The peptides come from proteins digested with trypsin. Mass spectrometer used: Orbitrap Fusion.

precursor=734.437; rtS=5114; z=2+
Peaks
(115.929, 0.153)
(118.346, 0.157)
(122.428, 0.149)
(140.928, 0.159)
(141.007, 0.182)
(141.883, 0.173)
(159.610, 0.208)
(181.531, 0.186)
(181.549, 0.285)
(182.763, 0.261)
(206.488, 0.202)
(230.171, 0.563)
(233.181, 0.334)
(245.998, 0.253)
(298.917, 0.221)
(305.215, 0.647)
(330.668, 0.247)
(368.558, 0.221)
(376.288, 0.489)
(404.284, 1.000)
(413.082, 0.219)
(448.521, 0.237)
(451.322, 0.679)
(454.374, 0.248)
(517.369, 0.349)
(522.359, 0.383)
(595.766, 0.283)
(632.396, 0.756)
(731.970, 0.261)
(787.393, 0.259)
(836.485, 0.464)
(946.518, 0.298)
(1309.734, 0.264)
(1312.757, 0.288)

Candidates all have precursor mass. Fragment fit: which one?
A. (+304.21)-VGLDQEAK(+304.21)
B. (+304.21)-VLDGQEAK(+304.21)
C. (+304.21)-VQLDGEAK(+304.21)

(+304.21)-VLDGQEAK(+304.21), candidate B. The counts of b and y ions that match are 4 for A, 7 for B and 4 for C.

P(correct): 0.99
Fragment ions: 305.215: intact tag; 376.288: a1; 404.284: b1; 451.322: y1; 517.369: b2; 522.359: y2; 632.396: b3; 836.485: y5; 946.518: b6